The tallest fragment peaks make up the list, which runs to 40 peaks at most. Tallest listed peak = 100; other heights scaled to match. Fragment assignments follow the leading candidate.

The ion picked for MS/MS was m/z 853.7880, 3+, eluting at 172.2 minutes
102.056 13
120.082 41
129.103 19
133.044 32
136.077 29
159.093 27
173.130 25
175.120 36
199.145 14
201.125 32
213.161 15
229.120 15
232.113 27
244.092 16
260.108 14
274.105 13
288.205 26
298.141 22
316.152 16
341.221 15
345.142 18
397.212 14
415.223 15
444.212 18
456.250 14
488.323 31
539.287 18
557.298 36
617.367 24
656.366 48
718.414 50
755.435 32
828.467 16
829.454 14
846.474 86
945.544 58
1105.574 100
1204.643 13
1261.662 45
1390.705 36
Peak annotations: 1105.574 (y(9)+); 846.474 (y(7)+); 945.544 (y(8)+); 718.414 (y(6)+); 656.366 (b(7)+); 1261.662 (y(11)+); 557.298 (b(6)+); 175.120 (y(1)+); 1390.705 (y(12)+); 133.044 (Imm-C(cam)); 201.125 (b(2)+); 755.435 (b(8)+); 488.323 (y(4)+); 232.113 (internal-VC[Carbamidomethyl]-CO); 288.205 (y(2)+); 173.130 (a(2)+); 617.367 (y(5)+); 298.141 (b(3)-H2O+); 539.287 (b(6)-H2O+); 345.142 (internal-TDGA); 444.212 (b(5)+); 316.152 (b(3)+); 244.092 (internal-DGA); 828.467 (y(7)-H2O+); 229.120 (internal-VE); 341.221 (internal-GALV); 213.161 (internal-LV); 415.223 (y(7)-NH3++); 260.108 (internal-VC[Carbamidomethyl]); 199.145 (internal-VV); 829.454 (y(7)-NH3+); 102.056 (Imm-E); 274.105 (internal-TDG); 1204.643 (y(10)+)
Sequences that fit:
* VTDGALVVVDTVEGVC[Carbamidomethyl]VQTETVLR (very strong)
Molecular formula: C109H187N29O39S
Theoretical neutral mass: 2558.3262 Da
Matched intensity: 87%
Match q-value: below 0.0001
Protein: Elongation factor 2 (EFT2, Q5A0M4)
Position in protein: 121-144
Species: Candida albicans
Residues the ladder does not order: V1-T2, G4-A5, V9-V12, T21-V22

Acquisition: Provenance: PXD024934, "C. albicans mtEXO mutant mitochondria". Sample species: Candida albicans. The sample: material: isolated mitochondria; extract: FASP trypsin digest. Enzyme used for proteolysis: trypsin. The instrument was LTQ Orbitrap Elite, and the fragmentation method was HCD.